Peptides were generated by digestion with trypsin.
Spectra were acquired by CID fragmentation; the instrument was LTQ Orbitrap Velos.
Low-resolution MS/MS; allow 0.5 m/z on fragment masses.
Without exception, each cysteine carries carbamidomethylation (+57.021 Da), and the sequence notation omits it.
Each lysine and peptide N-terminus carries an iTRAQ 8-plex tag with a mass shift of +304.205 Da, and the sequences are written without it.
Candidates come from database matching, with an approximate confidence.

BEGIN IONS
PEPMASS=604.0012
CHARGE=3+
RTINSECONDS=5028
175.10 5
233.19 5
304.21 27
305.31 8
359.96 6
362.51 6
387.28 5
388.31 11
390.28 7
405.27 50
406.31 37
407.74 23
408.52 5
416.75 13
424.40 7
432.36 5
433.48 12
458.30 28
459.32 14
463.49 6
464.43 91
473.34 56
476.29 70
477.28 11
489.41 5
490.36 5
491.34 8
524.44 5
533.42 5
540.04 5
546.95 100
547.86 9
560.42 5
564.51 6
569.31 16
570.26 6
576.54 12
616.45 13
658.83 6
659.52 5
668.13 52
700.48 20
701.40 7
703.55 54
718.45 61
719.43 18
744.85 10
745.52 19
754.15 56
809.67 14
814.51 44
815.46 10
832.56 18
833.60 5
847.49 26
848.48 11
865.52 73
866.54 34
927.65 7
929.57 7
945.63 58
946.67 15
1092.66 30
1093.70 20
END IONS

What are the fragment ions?
175.10 is y1, 304.21 is y2, 359.96 is y6^2+, 387.28 is y3-18, 388.31 is y3-17, 405.27 is y3, 424.40 is y7-18^2+, 433.48 is y7^2+, 458.30 is y4-18, 464.43 is b6-18^2+, 473.34 is b6^2+, 476.29 is y4, 477.28 is y4 isotope, 524.44 is y9-18^2+, 533.42 is y9^2+, 546.95 is b7^2+, 616.45 is b3, 668.13 is b9^2+, 718.45 is y6, 719.43 is y6 isotope, 745.52 is b4, 754.15 is b11^2+, 809.67 is b12-18^2+, 814.51 is b5-18, 815.46 is b5-18 isotope, 832.56 is b5, 833.60 is b5 isotope, 847.49 is y7-18, 848.48 is y7-18 isotope, 865.52 is y7, 866.54 is y7 isotope, 927.65 is b6-18, 945.63 is b6, 946.67 is b6 isotope, 1092.66 is b7, 1093.70 is b7 isotope

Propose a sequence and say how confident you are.
TPIESLFIEATER (0.99)

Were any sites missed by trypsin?
None.